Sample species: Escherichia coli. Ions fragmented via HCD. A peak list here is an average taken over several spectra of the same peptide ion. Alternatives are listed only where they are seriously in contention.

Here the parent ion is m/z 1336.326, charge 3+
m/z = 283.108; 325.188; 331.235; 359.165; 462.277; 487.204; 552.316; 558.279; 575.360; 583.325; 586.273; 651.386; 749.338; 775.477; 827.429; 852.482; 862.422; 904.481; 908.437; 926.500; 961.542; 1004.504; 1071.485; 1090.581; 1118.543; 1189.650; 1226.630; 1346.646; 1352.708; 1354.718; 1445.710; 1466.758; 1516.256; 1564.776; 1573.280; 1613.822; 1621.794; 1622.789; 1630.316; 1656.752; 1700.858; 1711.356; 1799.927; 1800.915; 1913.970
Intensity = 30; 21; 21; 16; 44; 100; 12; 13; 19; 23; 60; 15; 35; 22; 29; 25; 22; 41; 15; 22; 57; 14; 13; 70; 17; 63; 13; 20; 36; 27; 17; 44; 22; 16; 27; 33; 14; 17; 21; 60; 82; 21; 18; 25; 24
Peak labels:
mz,ion
325.188,int PNI
331.235,y3
462.277,y4
487.204,b4
552.316,int PNILN
558.279,a5
575.360,y5
586.273,b5
651.386,int PNILNV
749.338,b6
775.477,y7
862.422,b7
961.542,y9
1090.581,y10
1189.650,y11
1352.708,y12
1466.758,y13
1564.776,y29-NH3^2
1573.280,y29^2
1613.822,y14
1656.752,b15
1700.858,y15
1711.356,y31^2
1799.927,y16
1800.915,y16 13C
1913.970,y17
Peptide call: DIEEVYLN(+0.98)GDLEHGAPNILNVSFNYVEGESLIMALK
Confidence in the match: strong, 85%
Other contenders: DIEEVYLNGDLEHGAPN(+0.98)ILNVSFNYVEGESLIMALK, very weak, 10%
Localization is not certain.
PTMs: deamidation on N8
Calculated monoisotopic mass: 4005.9558 Da
Intensity explained: 71%
Bonds covered: 18 of 35
Protein: Cysteine desulfurase IscS (iscS, P0A6B7)
Location: 283-318
Residues whose order the peaks leave open: D1-E4, N8-A15, P16-L19, G28-E29, S30-L31, A34-K36